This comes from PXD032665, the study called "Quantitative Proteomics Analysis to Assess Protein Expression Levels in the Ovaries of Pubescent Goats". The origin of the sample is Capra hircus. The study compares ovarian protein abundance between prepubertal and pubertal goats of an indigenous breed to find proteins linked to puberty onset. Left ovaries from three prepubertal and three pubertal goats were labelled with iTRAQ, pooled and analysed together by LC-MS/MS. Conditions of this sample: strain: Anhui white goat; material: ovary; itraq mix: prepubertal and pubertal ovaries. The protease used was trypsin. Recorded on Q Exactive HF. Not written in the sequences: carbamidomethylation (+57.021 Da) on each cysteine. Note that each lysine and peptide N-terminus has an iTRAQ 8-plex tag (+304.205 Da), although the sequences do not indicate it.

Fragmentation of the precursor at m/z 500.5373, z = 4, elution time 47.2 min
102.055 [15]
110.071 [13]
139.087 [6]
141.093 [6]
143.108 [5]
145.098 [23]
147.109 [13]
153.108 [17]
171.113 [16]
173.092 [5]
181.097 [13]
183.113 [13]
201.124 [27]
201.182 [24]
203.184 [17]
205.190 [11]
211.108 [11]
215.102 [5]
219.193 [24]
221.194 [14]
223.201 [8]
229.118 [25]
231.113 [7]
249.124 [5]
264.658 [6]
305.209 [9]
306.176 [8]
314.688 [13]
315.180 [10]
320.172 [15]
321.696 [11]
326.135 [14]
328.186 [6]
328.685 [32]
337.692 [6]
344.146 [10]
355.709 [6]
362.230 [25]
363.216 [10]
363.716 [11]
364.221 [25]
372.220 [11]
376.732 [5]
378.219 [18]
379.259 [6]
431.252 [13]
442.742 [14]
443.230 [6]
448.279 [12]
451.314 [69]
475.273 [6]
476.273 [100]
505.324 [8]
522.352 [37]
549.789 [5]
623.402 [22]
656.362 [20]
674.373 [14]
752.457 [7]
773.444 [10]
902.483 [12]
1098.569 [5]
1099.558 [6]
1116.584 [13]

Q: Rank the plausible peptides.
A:
* GNPTVEVDLFTAK	very strong, 99%

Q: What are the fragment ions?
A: b2 at 476.273, y1 at 451.314, y2 at 522.352, b1 at 362.230, y3 at 623.402, b4-H2O at 656.362, imm E at 102.055, int EVD-H2O at 326.135, b4 at 674.373, b8 at 1116.584, b6 at 902.483, a2 at 448.279, int EVD at 344.146, b5 at 773.444, tag ion at 305.209, y2-NH3 at 505.324, y4-H2O at 752.457, b8-NH3 at 1099.558, int VEV at 328.186, b8-H2O at 1098.569, y4-H2O++ at 376.732

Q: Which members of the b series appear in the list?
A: b1, b2, b4, b5, b6 and b8.

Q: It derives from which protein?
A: phosphopyruvate hydratase (A0A8C2RIZ0), residues 82 to 94 (not unique: other genes encoding it, 9).

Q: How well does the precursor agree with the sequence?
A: Computed m/z 500.5385, giving -2.3 ppm error.

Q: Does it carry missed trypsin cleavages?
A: It has none.